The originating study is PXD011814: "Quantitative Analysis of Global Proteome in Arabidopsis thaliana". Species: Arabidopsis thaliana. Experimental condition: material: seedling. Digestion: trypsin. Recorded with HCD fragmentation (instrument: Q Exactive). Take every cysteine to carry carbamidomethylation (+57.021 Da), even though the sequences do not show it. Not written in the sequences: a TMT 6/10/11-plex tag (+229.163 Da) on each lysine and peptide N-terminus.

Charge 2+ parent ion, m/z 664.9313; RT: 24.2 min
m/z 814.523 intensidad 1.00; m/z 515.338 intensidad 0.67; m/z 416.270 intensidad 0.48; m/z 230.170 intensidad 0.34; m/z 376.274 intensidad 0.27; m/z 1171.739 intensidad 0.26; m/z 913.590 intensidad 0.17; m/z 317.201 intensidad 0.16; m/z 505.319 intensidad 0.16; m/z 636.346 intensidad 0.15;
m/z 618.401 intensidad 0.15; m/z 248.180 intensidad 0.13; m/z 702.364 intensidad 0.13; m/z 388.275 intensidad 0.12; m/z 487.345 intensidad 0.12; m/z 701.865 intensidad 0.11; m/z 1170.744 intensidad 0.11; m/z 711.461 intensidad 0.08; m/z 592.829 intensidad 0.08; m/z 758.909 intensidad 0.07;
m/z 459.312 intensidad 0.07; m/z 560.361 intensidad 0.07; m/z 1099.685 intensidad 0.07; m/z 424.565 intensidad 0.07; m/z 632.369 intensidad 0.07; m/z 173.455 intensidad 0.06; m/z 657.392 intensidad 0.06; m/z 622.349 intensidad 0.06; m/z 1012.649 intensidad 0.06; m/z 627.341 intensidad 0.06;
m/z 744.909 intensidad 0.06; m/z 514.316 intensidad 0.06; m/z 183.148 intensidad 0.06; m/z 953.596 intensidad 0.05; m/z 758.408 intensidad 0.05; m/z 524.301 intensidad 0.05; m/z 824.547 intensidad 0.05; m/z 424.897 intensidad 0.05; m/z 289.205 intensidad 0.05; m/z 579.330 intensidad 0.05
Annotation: 376.274 is y1 +K, 505.319 is y2 +E, 618.401 is y3 +I, 814.523 is y5 +PV, 913.590 is y6 +V, 1012.649 is y7 +V, 317.201 is b1 +S, 416.270 is b2 +V, 515.338 is b3 +V, 711.461 is b5 +PV, 824.547 is b6 +I, 953.596 is b7 +E, 289.205 is a1, 388.275 is a2, 487.345 is a3, 230.170 is tag ion
Proposed peptide: SVVPVIEK 99%
Formula: C56[13C]8H111N11[15N]2O16 | Monoisotopic mass: 1327.8481 Da | Error: -0.0 ppm | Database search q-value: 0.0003